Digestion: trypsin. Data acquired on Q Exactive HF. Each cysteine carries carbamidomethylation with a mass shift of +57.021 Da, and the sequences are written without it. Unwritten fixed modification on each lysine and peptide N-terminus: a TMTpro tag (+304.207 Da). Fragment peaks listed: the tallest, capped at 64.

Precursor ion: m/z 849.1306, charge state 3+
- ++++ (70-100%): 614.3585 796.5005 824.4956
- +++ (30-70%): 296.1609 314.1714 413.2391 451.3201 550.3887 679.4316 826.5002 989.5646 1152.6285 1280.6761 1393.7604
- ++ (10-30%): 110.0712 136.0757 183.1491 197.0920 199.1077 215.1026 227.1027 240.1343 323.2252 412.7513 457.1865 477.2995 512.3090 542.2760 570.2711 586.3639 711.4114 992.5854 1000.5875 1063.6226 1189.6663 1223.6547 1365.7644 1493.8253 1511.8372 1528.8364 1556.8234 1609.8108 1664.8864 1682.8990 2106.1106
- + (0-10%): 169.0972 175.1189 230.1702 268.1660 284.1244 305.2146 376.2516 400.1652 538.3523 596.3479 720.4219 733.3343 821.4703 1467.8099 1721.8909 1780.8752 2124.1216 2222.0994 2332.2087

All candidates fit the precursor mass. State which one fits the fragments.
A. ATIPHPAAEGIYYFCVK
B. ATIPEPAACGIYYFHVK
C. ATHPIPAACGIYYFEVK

Candidate C.

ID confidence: high
What each peak is: 110.07 [Imm-H] | 136.08 [Imm-Y] | 169.10 [internal PA] | 240.13 [internal PAA] | 305.21 [whole tag] | 376.25 [b1] | 400.17 [internal PAAC] | 412.75 [b5^2] | 451.32 [y1] | 457.19 [internal PAACG] | 477.30 [b2] | 550.39 [y2] | 570.27 [internal PAACGI] | 586.36 [a3] | 596.35 [b3-H2O] | 614.36 [b3] | 679.43 [y3] | 711.41 [b4] | 796.50 [a5] | 824.50 [b5] | 826.50 [y4] | 989.56 [y5] | 992.59 [b7] | 1063.62 [b8] | 1152.63 [y6] | 1223.65 [b9] | 1280.68 [b10] | 1365.76 [a11] | 1393.76 [b11] | 1528.84 [a12] | 1556.82 [b12] | 1721.89 [y12]